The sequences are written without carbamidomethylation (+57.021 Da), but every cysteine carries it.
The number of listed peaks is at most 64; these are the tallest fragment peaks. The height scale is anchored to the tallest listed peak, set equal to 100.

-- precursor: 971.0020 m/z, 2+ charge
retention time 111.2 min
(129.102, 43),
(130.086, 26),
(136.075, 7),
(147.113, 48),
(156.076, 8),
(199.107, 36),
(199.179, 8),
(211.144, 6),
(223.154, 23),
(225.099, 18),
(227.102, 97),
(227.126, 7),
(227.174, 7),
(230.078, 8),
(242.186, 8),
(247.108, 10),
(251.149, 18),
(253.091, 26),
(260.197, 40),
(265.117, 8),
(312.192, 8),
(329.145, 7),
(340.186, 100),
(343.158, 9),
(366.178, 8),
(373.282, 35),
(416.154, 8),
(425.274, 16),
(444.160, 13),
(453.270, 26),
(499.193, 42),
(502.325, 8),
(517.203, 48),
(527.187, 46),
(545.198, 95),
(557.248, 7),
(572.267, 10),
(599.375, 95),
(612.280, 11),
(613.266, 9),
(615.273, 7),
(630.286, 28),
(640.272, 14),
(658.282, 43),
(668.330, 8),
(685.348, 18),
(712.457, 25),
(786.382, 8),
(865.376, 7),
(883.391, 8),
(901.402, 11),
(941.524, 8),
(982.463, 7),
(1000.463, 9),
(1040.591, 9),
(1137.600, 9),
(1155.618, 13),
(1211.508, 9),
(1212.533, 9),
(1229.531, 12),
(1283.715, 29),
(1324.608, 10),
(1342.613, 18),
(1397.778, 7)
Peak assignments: y1 (147.113); y2 (260.197); y3 (373.282); y4 (502.325); y5 (599.375); y6 (712.457); y8 (941.524); y9 (1040.591); y10 (1155.618); y11 (1283.715); b4 (545.198); b5 (658.282); b6 (786.382); b7 (901.402); b8 (1000.463); b10 (1229.531); b10++ (615.273); b11 (1342.613); y1-H2O (129.102); y1-NH3 (130.086); y2-H2O (242.186); y10-H2O (1137.600); b4-H2O (527.187); b5-H2O (640.272); b7-H2O (883.391); b8-H2O (982.463); b10-NH3 (1212.533); b11-H2O (1324.608); a2 (265.117); a4 (517.203); a5 (630.286); internal PE-CO (199.107); internal LL-CO (199.179); internal LP (211.144); internal HI-CO (223.154); internal DH-CO (225.099); internal PE (227.102); internal LL (227.174); internal ND (230.078); internal HI (251.149); internal DH (253.091); internal DVN (329.145); internal LPE (340.186); internal NDL (343.158); internal DHI (366.178); internal YDH (416.154); internal LPEL (453.270); Imm-Y (136.075)
Possible peptides:
#1 EYDHIKDVNDLPELLK 0.99
PTMs: none; Theoretical neutral mass: 1939.9891 Da; Error: +0.2 ppm; Backbone bonds with an ion: 11 of 15; Protein: Inorganic pyrophosphatase (ppa, B4F297); Neutral mass: 1939.989 Da

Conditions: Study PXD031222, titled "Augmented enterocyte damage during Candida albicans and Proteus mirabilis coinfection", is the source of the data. The study covers Candida albicans and Proteus mirabilis HI4320. Sample details: strain: HI4320; medium: KBM cell culture medium; treatment: none (unconditioned medium); time: 5 h. For digestion, trypsin was used. Instrument of acquisition: Q Exactive HF.